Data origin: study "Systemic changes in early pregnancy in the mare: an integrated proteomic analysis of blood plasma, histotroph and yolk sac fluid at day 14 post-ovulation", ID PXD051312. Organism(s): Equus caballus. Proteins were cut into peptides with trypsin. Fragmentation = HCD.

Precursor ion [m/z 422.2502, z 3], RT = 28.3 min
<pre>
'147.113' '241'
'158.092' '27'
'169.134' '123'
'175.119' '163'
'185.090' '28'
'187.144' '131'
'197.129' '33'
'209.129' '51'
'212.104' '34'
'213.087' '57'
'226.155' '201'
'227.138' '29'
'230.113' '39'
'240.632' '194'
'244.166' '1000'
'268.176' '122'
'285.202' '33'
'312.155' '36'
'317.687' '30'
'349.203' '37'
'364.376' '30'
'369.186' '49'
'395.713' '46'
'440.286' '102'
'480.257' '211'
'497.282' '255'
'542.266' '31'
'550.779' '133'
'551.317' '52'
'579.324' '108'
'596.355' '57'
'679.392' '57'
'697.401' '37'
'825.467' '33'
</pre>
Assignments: 147.113 (y1); 169.134 (int(PV-CO)); 185.090 (int(PD-CO)); 197.129 (int(PV)); 212.104 (int(TQ-H2O)); 213.087 (int(PD)); 226.155 (y2-H2O); 227.138 (y2-NH3); 230.113 (int(TQ)); 240.632 (b4-NH3^2); 244.166 (y2); 268.176 (b2-NH3); 285.202 (b2); 312.155 (int(PDV)); 349.203 (b6^2); 369.186 (int(RPD)); 440.286 (y4); 480.257 (b4-NH3); 497.282 (b4); 551.317 (y5-NH3); 579.324 (b5-NH3); 596.355 (b5); 679.392 (b6-H2O); 697.401 (b6); 825.467 (b7)
Potential peptides: {"KRPDVTQPVPK": "99%"}
Formula: C56H97N17O16
Error: -0.9 ppm
Intensity explained: 83%
Backbone bonds with an ion: 7 of 10
Taxon: Equus caballus
Observed mass: 1263.729 Da
Residues the ladder does not order: K1-R2, P3-D4, P8-V9